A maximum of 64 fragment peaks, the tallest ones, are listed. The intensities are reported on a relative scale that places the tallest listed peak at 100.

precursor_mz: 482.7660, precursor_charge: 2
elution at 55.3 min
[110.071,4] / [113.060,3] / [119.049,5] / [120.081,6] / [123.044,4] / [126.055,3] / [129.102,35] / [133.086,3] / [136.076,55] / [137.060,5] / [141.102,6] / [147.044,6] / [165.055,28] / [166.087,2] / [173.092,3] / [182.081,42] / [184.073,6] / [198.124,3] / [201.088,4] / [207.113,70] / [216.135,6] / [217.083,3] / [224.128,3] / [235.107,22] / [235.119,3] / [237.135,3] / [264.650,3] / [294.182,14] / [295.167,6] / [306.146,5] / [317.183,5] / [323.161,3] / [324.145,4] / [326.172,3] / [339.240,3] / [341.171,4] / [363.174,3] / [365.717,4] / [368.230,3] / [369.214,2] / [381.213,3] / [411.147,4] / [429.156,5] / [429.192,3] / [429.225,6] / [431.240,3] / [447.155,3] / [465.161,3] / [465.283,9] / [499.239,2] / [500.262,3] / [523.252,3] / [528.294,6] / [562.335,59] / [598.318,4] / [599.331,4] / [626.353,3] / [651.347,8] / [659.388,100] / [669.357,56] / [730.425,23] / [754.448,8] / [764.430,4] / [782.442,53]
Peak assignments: 110.071: immonium H; 136.076: immonium Y; 207.113: a2; 235.107: b2; 235.119: internal PH; 237.135: internal HV; 306.146: b3; 365.717: y7²⁺; 368.230: y3; 429.225: internal PPPH; 431.240: internal PPHV; 465.283: y4; 528.294: internal PPPHV; 562.335: y5; 659.388: y6; 730.425: y7
Possible identities:
- AYAPPPHVI [0.99]
Mods: none | Error: -0.4 ppm | Explained intensity: 49% | Backbone bonds with an ion: 5 of 8 | Protein match: Apolipoprotein L2 (APOL2, Q9BQE5) | Protein's organism: Homo sapiens | Stretches of unproven order: A1-Y2, H7-I9
Further peaks fit a co-eluting peptide: KPLDGSALY, 2+, precursor 482.26. Ions: 182.081: y1; 295.167: y2; 339.240: b3; 598.318: b6; 669.357: b7; 782.442: b8

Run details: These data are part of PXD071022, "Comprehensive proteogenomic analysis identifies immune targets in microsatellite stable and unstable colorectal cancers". Sample species: Homo sapiens. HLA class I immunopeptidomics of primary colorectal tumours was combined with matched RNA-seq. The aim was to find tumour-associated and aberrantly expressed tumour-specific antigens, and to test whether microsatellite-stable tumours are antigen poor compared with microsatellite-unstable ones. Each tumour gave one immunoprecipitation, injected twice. Recorded for this sample: material: primary tumor tissue (sigmoid colon); clinical group: colon adenocarcinoma; extract: HLA class I peptides (W6/32 immunoprecipitation). These peptides were analyzed without prior protease digestion. Data were collected on Orbitrap Ascend.